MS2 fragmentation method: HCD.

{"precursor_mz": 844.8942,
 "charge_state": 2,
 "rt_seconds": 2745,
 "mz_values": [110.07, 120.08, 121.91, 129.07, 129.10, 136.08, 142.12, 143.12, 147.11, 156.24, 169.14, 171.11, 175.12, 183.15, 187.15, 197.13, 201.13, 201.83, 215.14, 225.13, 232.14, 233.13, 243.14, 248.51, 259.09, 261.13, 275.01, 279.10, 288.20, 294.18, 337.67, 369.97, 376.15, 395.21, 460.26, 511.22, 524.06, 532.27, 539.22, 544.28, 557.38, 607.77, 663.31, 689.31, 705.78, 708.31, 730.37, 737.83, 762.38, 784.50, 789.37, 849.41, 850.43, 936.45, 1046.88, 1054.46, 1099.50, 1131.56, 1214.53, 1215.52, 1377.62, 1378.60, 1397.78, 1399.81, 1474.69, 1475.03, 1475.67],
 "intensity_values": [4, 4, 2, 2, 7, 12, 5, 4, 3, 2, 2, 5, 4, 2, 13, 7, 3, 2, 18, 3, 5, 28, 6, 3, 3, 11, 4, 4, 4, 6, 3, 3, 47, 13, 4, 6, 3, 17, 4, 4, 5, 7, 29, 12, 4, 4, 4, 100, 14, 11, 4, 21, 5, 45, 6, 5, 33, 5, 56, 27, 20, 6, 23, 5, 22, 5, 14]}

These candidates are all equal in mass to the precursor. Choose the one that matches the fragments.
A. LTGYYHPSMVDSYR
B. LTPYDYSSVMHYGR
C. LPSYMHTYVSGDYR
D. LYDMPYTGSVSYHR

B. Number of matched b and y ions: 3 for A, 14 for B, 1 for C and 3 for D.

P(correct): 99%
Fragment annotation:
110.07: immonium H
136.08: immonium Y
175.12: y1
187.15: a2
197.13: b2-H2O
215.14: b2
232.14: y2
233.13: int PY-CO
261.13: int PY
279.10: int YD
294.18: b3-H2O
376.15: int PYD
395.21: y3
532.27: y4
539.22: int PYDY
607.77: y10²⁺
663.31: y5
689.31: y11²⁺
737.83: y12²⁺
762.38: y6
849.41: y7
936.45: y8
1099.50: y9
1214.53: y10
1377.62: y11